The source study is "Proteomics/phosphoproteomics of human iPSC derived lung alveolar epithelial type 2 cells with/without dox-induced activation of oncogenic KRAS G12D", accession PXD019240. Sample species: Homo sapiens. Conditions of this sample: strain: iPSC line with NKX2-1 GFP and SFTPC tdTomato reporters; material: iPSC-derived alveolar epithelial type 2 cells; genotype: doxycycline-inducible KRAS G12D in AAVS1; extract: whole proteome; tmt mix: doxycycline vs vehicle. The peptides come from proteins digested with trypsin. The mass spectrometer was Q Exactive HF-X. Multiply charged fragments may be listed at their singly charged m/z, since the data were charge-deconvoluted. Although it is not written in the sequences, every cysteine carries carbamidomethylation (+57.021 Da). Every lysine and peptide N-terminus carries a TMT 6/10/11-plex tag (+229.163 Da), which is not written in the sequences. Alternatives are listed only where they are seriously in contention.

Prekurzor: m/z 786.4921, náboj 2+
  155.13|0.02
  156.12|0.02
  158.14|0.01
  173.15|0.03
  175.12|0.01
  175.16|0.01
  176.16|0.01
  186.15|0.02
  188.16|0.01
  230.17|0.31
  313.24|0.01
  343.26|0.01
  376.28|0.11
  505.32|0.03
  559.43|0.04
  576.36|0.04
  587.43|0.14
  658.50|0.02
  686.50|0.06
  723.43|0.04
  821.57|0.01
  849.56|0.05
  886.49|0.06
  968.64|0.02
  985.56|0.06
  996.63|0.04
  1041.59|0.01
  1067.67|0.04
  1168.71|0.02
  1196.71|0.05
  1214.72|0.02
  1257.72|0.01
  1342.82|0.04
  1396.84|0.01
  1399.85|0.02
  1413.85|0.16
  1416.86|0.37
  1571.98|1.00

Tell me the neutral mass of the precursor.
It comes to 1570.970 Da, via (m/z − 1.00728) × 2.

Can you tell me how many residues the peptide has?
Peptide length = 7 residues.

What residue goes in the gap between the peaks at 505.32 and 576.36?
With a residue mass of 71.04, alanine (A) matches the gap of 71.04.

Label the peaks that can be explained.
376.28 (y(1) +K), 505.32 (y(2) +E), 576.36 (y(3) +A), 723.43 (y(4) +F), 886.49 (y(5) +Y), 985.56 (y(6) +V), 587.43 (b(1) +K), 686.50 (b(2) +V), 849.56 (b(3) +Y), 996.63 (b(4) +F), 1067.67 (b(5) +A), 1196.71 (b(6) +E), 559.43 (a(1)), 658.50 (a(2)), 821.57 (a(3)), 968.64 (a(4)), 1168.71 (a(6)), 1571.98 (p), 230.17 (cleaved tag)

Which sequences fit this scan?
KVYFAEK
Assignment confidence: near certain
Close rivals: none close

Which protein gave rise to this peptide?
Cysteine-rich protein 2 (CRIP2, P52943), residues 132 to 138.

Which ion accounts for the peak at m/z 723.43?
The ion at m/z 723.43 is y(4), corresponding to the last 4 residues (FAEK), charge 1+.

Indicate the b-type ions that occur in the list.
b1, b2, b3, b4, b5 and b6.

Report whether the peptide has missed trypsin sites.
Yes, 1; the enzyme did not cut after K1.